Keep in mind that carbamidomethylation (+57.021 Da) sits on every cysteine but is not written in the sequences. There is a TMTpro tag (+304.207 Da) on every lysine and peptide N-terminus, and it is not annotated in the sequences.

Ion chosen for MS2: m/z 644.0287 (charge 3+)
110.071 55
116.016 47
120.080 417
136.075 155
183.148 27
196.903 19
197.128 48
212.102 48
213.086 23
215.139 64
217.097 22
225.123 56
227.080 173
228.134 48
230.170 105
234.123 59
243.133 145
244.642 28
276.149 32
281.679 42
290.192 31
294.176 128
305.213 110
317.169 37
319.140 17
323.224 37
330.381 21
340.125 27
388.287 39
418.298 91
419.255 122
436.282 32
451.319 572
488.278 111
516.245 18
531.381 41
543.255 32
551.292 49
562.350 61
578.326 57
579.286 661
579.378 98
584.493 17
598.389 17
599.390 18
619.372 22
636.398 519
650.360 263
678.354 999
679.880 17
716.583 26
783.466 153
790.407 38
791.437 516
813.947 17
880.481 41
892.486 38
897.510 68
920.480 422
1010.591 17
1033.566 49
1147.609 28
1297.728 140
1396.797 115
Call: NCVIELNFGQK [99%]
PTMs: only the fixed ones
Formula: C73[13C]14H142N18[15N]4O24S
Mass error: +0.2 ppm
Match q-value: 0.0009
Organism: Rattus norvegicus
Measured neutral mass: 1929.064 Da
Order taken from the database: none
Fragment annotation: imm(F) (120.080) | int(IE-CO) (215.139) | int(IE-H2O) (225.123) | int(LN) (228.134) | int(IE) (243.133) | y2-NH3²⁺ (281.679) | y2²⁺ (290.192) | intact tag (305.213) | int(NFG) (319.140) | b1 (419.255) | y1 (451.319) | a2 (551.292) | y2-NH3 (562.350) | b2 (579.286) | y2 (579.378) | y3-NH3 (619.372) | y3 (636.398) | a3 (650.360) | b3 (678.354) | y4 (783.466) | b4 (791.437) | y5-NH3 (880.481) | a5 (892.486) | y5 (897.510) | b5 (920.480) | y6 (1010.591) | b6 (1033.566) | b7 (1147.609)

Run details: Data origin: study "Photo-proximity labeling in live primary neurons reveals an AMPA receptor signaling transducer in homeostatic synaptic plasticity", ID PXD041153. Sample species: Rattus norvegicus. Photo-proximity labeling with antibody-conjugated flavin photocatalysts was used in live primary rat neurons to biotinylate and recover proteins near the GluA1 subunit of AMPA receptors. Enriched proteins were quantified by TMT multiplexed proteomics to find interactors, leading to a calcium sensor involved in homeostatic plasticity. Sample details: material: primary neurons. The sample was digested using trypsin. The mass spectrometer was Orbitrap Exploris 480. The peak lists were processed by MaxQuant, which moves fragments of known charge to their 1+ m/z.